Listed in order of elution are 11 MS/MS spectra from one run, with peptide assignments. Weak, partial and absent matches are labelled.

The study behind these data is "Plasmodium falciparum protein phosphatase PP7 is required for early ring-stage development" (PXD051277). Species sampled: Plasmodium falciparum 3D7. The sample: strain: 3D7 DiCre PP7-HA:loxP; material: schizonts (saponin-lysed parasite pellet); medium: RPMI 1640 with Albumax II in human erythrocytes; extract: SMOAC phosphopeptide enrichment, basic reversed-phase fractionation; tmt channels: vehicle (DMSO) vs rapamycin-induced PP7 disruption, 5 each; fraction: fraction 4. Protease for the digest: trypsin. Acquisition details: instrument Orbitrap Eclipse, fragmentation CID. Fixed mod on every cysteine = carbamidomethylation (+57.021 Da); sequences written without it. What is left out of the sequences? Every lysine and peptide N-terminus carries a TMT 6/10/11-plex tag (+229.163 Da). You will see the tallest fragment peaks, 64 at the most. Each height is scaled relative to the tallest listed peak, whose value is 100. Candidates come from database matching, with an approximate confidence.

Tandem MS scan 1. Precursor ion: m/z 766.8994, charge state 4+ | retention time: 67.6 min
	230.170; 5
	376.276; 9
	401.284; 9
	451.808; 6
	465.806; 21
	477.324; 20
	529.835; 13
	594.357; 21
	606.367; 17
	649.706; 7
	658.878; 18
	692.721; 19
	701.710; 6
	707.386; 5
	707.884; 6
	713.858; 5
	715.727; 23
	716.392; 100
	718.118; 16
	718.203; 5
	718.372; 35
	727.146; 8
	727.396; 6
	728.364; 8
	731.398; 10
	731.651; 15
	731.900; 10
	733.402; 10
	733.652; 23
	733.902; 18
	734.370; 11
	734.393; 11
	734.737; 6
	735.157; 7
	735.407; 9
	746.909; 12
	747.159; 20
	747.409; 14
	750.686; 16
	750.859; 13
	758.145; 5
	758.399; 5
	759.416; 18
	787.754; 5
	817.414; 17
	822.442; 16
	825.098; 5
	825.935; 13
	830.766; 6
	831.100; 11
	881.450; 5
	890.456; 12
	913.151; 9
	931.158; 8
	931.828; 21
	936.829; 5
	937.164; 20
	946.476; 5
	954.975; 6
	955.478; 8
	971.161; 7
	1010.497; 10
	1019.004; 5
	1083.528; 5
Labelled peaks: {"y1 +K": 376.28, "y2 +T": 477.32, "y3 +E": 606.37, "y4 +E": 735.41, "y5 +S": 822.44, "y10++": 817.41, "b3++ +KLT": 401.28, "b4++ +E": 465.81, "b5++ +Q": 529.84, "b6++ +E": 594.36, "b7++ +E": 658.88, "b8++ +N[Deamidated]": 716.39, "b11+++ +GTK": 649.71, "b12+++ +E": 692.72, "y11-H3PO4++": 825.94, "y12-H3PO4++": 890.46, "y13-H3PO4++": 954.98, "y14-H3PO4++": 1019.00, "y15-H3PO4++": 1083.53, "b8-H2O++": 707.39, "b8-NH3++": 707.88, "whole tag": 230.17, "y13-H3PO4++ isotope": 955.48}
Candidate: KLTEQEEN[Deamidated]GTKES[Phospho]SEETK (prob. 90%)
Mods: deamidation on N8 and phosphorylation on S13

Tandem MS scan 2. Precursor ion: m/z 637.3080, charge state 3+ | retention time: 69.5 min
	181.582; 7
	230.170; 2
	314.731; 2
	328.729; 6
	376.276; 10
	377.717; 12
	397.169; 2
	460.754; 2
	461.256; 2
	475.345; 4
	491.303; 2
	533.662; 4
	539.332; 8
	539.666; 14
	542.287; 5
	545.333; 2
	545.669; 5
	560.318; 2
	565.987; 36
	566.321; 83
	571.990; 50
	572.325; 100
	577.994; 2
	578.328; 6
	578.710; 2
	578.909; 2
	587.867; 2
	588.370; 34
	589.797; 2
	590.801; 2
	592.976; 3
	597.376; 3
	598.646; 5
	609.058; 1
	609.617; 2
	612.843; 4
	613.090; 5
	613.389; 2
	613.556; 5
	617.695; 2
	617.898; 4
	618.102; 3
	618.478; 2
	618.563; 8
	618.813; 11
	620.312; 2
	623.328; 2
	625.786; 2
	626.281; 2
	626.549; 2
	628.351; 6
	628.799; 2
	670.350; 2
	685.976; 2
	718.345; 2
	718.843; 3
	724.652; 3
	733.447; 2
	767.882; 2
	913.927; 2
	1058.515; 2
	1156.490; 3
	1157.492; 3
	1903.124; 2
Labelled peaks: {"y1 +K": 376.28, "y2 +V": 475.35, "y7": 1156.49, "b1 +S[Phospho]": 397.17, "b2++ +K": 377.72, "y7-H3PO4": 1058.52, "b2-H3PO4++": 328.73, "b4-H3PO4++": 460.75, "b5-H3PO4++": 542.29, "b6-H3PO4++": 625.79, "whole tag": 230.17, "b4-H3PO4++ isotope": 461.26, "y7 isotope": 1157.49}
Candidate: S[Phospho]KPS[Phospho]YS[Phospho]SVK (prob. 75%); else S[Phospho]KPS[Phospho]YSS[Phospho]VK (prob. 10%); else something else (prob. 15%)
Too few site-determining ions to place the modification firmly.

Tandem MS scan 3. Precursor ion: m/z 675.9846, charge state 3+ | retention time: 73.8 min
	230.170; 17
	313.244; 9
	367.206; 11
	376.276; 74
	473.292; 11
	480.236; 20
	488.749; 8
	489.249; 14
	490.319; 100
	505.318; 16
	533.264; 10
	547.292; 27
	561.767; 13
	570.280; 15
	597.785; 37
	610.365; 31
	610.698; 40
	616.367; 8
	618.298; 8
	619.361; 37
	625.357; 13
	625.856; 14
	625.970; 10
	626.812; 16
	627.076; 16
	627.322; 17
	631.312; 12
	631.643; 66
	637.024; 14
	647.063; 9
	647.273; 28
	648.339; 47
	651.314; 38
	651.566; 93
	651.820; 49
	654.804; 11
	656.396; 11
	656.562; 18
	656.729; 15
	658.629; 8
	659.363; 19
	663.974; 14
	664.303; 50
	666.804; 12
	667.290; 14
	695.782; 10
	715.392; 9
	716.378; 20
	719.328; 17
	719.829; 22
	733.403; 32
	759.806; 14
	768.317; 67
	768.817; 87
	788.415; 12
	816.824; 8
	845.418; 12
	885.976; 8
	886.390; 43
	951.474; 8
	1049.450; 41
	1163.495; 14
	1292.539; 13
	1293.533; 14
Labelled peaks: {"y1 +K": 376.28, "y2 +N": 490.32, "y3 +E": 619.36, "y4 +N": 733.40, "y4++": 367.21, "y6++ +NE": 488.75, "y7++ +Y": 570.28, "b5": 886.39, "b6 +Y": 1049.45, "b7 +N": 1163.50, "b8 +E": 1292.54, "y2-NH3": 473.29, "y4-H2O": 715.39, "y4-NH3": 716.38, "y5-NH3": 845.42, "y6-NH3++": 480.24, "y7-NH3++": 561.77, "b5-H3PO4": 788.42, "b6-H3PO4": 951.47, "whole tag": 230.17, "y6++ isotope": 489.25, "b8 isotope": 1293.53}
Candidate: NVS[Phospho]FEYNENENK as its M+1 isotope (prob. 99%)
Mods: phosphorylation on S3

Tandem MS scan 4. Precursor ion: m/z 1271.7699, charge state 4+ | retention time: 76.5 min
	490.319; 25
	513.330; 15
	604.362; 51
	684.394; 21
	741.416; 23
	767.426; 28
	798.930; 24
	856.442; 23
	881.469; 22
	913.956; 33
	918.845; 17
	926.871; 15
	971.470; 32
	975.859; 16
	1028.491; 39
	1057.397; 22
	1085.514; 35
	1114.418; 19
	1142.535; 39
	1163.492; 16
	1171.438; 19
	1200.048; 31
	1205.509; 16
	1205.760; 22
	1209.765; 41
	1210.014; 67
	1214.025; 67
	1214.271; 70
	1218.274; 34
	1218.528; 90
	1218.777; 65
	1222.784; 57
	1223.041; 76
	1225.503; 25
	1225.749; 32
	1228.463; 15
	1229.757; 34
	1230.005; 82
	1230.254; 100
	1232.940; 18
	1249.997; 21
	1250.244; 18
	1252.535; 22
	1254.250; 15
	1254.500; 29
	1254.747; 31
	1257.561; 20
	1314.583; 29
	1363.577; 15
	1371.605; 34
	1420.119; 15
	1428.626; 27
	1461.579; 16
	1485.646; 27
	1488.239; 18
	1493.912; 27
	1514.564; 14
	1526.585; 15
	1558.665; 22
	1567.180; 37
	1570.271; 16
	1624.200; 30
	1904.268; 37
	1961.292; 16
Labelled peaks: {"y2 +NK": 490.32, "y3 +N": 604.36, "y4 +Y": 767.43, "y5 +N": 881.47, "y7 +S[Phospho]D": 1163.49, "y12++": 918.85, "y13++ +N": 975.86, "y14++ +Y": 1057.40, "y15++ +N": 1114.42, "y16++ +N": 1171.44, "y17++ +N": 1228.46, "b5++": 513.33, "b8++ +NNN": 684.39, "b9++ +N": 741.42, "b10++ +D": 798.93, "b11++ +D": 856.44, "b12++ +D": 913.96, "b13++ +D": 971.47, "b14++ +N": 1028.49, "b15++ +N": 1085.51, "b16++ +N": 1142.54, "b17++ +D": 1200.05, "b18++ +D": 1257.56, "b19++ +N": 1314.58, "b20++ +N": 1371.61, "b21++ +N": 1428.63, "b22++ +N": 1485.65, "b23++ +Y": 1567.18, "b24++ +N": 1624.20, "y13-H3PO4++": 926.87, "b21-NH3++": 1420.12, "b23-NH3++": 1558.67}
Candidate: KNPLNNNNNDDDDNNNDDNNNNYNS[Phospho]DNYNS[Phospho]DNYNNK as its M+1 isotope (prob. 85%); else KNPLNNNNNDDDDNNNDDNNNNYNSDNY[Phospho]NS[Phospho]DNYNNK as its M+1 isotope (prob. 10%)
Too few site-determining ions to place the modification firmly.
Mods: phosphorylation on S25 and phosphorylation on S30

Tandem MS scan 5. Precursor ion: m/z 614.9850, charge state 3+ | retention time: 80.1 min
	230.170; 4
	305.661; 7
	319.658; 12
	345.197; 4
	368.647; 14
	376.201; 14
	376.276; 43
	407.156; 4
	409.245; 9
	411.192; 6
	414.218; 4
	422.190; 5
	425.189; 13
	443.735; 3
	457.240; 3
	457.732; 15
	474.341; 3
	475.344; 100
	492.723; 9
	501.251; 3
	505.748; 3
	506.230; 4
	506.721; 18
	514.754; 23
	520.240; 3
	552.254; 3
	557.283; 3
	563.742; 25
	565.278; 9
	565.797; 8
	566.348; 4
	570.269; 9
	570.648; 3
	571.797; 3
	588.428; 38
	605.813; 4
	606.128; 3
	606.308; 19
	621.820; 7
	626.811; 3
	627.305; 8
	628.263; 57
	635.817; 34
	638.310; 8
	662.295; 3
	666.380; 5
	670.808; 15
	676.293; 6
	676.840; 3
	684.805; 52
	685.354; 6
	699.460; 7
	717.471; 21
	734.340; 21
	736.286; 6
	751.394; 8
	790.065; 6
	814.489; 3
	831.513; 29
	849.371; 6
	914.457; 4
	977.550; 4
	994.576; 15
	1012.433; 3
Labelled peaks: {"y1 +K": 376.28, "y2 +V": 475.34, "y3 +I": 588.43, "y4 +E": 717.47, "y5 +N": 831.51, "y6 +Y": 994.58, "y9++ +SHL": 666.38, "b1 +N[Deamidated]": 345.20, "b4 +S[Phospho]SH": 736.29, "b4++": 368.65, "b5 +L": 849.37, "b5++": 425.19, "b6 +Y": 1012.43, "b6++": 506.72, "b7++ +N": 563.74, "b8++ +E": 628.26, "b9++ +I": 684.81, "b10++ +V": 734.34, "y4-H2O": 699.46, "y5-NH3": 814.49, "y6-NH3": 977.55, "b2-H3PO4": 414.22, "b3-H3PO4": 501.25, "b4-H3PO4": 638.31, "b4-H3PO4++": 319.66, "b5-H3PO4": 751.39, "b5-H3PO4++": 376.20, "b6-H3PO4": 914.46, "b6-H3PO4++": 457.73, "b7-H3PO4++": 514.75, "b9-H3PO4++": 635.82, "b9-NH3++": 676.29, "b10-H3PO4++": 685.35, "int YNE": 407.16, "int LYNE": 520.24, "whole tag": 230.17}
Candidate: N[Deamidated]S[Phospho]SHLYNEIVK (prob. 75%); else something else (prob. 25%)

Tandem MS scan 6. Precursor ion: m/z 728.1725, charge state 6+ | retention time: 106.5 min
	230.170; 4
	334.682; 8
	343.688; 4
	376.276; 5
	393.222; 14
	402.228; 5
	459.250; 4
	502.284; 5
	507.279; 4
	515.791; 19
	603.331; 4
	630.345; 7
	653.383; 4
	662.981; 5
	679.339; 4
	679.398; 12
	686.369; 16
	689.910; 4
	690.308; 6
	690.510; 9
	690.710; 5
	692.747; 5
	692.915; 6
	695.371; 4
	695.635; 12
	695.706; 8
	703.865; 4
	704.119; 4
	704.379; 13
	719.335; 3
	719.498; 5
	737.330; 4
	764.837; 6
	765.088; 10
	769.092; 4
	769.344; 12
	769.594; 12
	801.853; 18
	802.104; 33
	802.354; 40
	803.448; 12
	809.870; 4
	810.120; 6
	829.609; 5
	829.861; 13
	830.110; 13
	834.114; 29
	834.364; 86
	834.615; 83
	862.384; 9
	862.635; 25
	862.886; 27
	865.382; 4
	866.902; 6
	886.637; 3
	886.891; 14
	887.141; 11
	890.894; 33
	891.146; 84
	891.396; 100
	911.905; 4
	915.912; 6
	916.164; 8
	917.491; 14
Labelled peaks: {"y1 +K": 376.28, "b3 +NAS": 502.28, "b4 +T": 603.33, "b5 +T": 704.38, "b6 +V": 803.45, "b7 +N": 917.49, "b5-H2O": 686.37, "whole tag": 230.17}
Candidate: NASTTVNIEMQNIDNIDHIHEHSCEGVHT[Phospho]HDEK as its M+1 isotope (prob. 55%); else something else (prob. 45%)

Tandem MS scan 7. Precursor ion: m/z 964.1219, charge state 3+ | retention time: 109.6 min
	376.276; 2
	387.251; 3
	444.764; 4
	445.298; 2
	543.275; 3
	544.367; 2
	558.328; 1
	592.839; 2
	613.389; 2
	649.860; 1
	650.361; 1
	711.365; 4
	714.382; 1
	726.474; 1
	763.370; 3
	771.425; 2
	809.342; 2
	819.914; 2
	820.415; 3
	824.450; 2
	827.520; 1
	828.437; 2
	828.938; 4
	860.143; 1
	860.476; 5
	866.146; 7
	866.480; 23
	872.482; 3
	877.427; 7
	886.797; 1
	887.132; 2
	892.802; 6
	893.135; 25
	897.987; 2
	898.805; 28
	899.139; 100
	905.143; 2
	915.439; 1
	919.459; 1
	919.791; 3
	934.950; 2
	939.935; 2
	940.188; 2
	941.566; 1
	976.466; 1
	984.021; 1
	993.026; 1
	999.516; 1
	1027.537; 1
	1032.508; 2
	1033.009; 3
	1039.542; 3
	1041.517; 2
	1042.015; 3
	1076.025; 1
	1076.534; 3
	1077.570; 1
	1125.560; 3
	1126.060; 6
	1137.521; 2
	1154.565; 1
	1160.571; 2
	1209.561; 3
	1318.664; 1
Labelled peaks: {"y1 +K": 376.28, "y2 +S[Phospho]": 543.28, "y4 +S[Phospho]V": 809.34, "y7 +NTL": 1137.52, "b3++ +KAD": 387.25, "b4++ +D": 444.76, "b6++ +LN": 558.33, "b9++ +S[Phospho]NE": 763.37, "b10++ +L": 819.91, "b11++ +D": 877.43, "b14++ +NTL": 1041.52, "y2-H3PO4": 445.30, "y3-H3PO4": 544.37, "y4-H3PO4": 711.37, "y5-H3PO4": 824.45, "y7-H3PO4": 1039.54, "y8-H3PO4": 1154.57, "b7-H3PO4++": 592.84, "b8-H3PO4++": 649.86, "b9-H3PO4++": 714.38, "b11-H3PO4++": 828.44, "b13-NH3++": 976.47, "b14-H2O++": 1032.51, "b14-NH3++": 1033.01, "b15-H3PO4++": 1076.03, "b16-H3PO4++": 1125.56, "b8-H3PO4++ isotope": 650.36, "b10++ isotope": 820.42, "b11-H3PO4++ isotope": 828.94, "b14++ isotope": 1042.02, "b15-H3PO4++ isotope": 1076.53, "b16-H3PO4++ isotope": 1126.06}
Candidate: KADDLNS[Phospho]NELDNTLS[Phospho]VS[Phospho]K (prob. 98%)
Mods: phosphorylation on S7, phosphorylation on S15 and phosphorylation on S17

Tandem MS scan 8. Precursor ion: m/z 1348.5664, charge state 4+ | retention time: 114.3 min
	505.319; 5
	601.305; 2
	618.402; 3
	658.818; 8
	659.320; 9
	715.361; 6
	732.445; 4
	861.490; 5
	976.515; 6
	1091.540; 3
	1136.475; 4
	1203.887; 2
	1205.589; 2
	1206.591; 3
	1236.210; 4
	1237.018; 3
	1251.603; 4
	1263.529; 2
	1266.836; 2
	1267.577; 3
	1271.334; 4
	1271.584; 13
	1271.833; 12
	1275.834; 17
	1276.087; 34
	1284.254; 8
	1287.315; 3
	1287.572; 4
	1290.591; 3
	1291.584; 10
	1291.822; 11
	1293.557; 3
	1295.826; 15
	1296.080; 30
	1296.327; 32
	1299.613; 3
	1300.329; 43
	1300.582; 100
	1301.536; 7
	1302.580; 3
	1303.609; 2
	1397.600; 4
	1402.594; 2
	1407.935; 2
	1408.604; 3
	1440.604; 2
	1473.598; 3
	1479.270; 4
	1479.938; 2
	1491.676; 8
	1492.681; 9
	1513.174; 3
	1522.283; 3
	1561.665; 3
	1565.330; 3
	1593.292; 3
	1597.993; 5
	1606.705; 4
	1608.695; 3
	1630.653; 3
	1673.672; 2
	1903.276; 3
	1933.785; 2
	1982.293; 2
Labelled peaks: {"y2 +EK": 505.32, "y3 +I": 618.40, "y4 +N": 732.45, "y5 +E": 861.49, "y6 +D": 976.52, "y7 +D": 1091.54, "y8 +N": 1205.59, "y11 +GDN": 1491.68, "y12 +D": 1606.71, "b8++": 601.31, "b9++ +D": 658.82, "b10++ +I": 715.36, "b9-NH3": 1299.61, "b9++ isotope": 659.32, "y8 isotope": 1206.59, "y11 isotope": 1492.68}
Candidate: TRDINNEEDIS[Phospho]FES[Phospho]S[Phospho]KIDEAEGEEYGEDGDNNDDENIEK (prob. 45%); else TRDINNEEDISFES[Phospho]S[Phospho]KIDEAEGEEY[Phospho]GEDGDNNDDENIEK (prob. 10%); else TRDINNEEDIS[Phospho]FES[Phospho]SKIDEAEGEEY[Phospho]GEDGDNNDDENIEK (prob. 5%); else TRDINNEEDIS[Phospho]FESS[Phospho]KIDEAEGEEY[Phospho]GEDGDNNDDENIEK (prob. 5%); else something else (prob. 35%)
Too few site-determining ions to place the modification firmly.

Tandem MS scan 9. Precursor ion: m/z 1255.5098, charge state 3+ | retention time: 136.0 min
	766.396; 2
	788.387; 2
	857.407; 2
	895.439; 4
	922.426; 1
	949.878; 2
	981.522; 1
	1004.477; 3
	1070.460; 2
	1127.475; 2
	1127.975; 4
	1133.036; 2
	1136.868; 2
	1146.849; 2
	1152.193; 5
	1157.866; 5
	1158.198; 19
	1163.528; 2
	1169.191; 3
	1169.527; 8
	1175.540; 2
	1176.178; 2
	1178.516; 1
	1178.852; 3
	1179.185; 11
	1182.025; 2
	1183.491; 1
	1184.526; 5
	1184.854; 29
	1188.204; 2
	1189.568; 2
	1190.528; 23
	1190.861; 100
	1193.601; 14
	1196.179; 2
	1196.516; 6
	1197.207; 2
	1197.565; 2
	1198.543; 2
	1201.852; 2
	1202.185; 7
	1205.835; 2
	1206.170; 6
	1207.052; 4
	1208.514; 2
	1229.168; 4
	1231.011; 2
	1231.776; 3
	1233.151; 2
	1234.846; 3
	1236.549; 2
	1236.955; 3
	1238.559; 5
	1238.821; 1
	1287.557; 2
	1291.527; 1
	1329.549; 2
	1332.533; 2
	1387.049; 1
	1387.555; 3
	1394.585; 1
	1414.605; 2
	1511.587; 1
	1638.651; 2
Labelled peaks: {"y4": 766.40, "y5 +E": 895.44, "y8 +S[Phospho]ND": 1291.53, "y13++": 949.88, "y15++ +LQ": 1070.46, "y16++ +N": 1127.48, "b4": 788.39, "b9": 1511.59, "y11-H2O": 1638.65, "y17-NH3++": 1183.49, "b5-H3PO4": 857.41, "b6-H3PO4": 1004.48, "y16++ isotope": 1127.98}
Candidate: YMTYS[Phospho]FS[Phospho]LENLQNQNNHS[Phospho]NDENM[Oxidation]EK (prob. 85%); else something else (prob. 15%)
Mods: phosphorylation on S5, phosphorylation on S7, phosphorylation on S18 and oxidation on M23

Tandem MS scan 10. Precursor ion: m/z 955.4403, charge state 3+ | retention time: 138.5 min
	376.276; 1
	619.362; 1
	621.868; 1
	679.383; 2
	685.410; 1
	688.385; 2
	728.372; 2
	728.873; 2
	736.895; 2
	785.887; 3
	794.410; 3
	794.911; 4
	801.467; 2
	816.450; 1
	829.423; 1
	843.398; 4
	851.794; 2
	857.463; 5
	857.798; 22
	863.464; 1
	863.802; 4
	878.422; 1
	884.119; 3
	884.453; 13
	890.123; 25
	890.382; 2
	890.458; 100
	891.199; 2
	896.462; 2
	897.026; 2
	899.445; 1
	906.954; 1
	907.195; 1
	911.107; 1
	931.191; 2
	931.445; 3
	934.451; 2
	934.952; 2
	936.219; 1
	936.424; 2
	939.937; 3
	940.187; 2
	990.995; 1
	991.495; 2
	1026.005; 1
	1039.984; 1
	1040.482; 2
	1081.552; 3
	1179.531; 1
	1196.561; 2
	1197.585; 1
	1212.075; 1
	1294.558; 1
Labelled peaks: {"y1 +K": 376.28, "y3 +NE": 619.36, "y5 +LS[Phospho]": 899.45, "y7 +S[Phospho]I": 1179.53, "y8 +D": 1294.56, "b4": 685.41, "b5 +M": 816.45, "b8++ +S[Phospho]KD": 728.37, "b9++ +D": 785.89, "b10++ +D": 843.40, "b13++ +S[Phospho]IL": 1039.98, "y4-H3PO4": 688.39, "y5-H3PO4": 801.47, "y7-H3PO4": 1081.55, "b7-H3PO4++": 621.87, "b8-H3PO4++": 679.38, "b9-H3PO4++": 736.90, "b10-H3PO4++": 794.41, "b12-H3PO4++": 934.45, "b13-H3PO4++": 991.00, "b8++ isotope": 728.87, "b10-H3PO4++ isotope": 794.91, "b12-H3PO4++ isotope": 934.95, "b13-H3PO4++ isotope": 991.50, "b13++ isotope": 1040.48}
Candidate: DLLNMS[Phospho]KDDDS[Phospho]ILS[Phospho]NEK (prob. 90%)
Mods: phosphorylation on S6, phosphorylation on S11 and phosphorylation on S14

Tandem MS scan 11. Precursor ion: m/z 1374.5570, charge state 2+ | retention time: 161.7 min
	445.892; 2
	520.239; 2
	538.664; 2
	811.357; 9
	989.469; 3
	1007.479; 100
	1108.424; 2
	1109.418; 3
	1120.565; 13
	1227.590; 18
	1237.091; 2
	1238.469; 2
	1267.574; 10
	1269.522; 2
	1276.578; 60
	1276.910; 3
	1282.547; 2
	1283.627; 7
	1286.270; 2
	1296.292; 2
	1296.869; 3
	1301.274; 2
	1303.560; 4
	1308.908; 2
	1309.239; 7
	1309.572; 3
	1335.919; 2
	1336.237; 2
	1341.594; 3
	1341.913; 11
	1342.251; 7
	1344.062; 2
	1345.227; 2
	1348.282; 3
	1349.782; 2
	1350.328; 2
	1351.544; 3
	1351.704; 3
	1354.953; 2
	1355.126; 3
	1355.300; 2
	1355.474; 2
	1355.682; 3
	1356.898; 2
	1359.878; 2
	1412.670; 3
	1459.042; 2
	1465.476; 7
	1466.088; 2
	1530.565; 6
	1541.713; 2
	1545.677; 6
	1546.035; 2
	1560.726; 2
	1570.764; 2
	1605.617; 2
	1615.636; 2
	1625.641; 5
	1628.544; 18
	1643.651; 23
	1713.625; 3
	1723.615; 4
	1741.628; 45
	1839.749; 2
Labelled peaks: {"y4": 520.24, "y6 +YQ": 811.36, "y8 +PV": 1007.48, "y9 +I": 1120.57, "y10 +Y": 1283.63, "y11 +E": 1412.67, "y12 +E": 1541.71, "b9": 1465.48, "b10 +Y": 1628.54, "b11 +I": 1741.63, "y8-H2O": 989.47, "b7-H3PO4": 1109.42, "b8-H3PO4": 1238.47, "b10-H3PO4": 1530.57, "b11-H3PO4": 1643.65, "b11-H2O": 1723.62, "a11": 1713.63}
Candidate: T[Phospho]VSFS[Phospho]S[Phospho]EEEYIPVYQSEER (prob. 30%); else T[Phospho]VS[Phospho]FSS[Phospho]EEEYIPVYQSEER (prob. 25%); else T[Phospho]VS[Phospho]FS[Phospho]SEEEYIPVYQSEER (prob. 25%); else TVS[Phospho]FS[Phospho]S[Phospho]EEEYIPVYQSEER (prob. 5%)
Too few site-determining ions to place the modification firmly.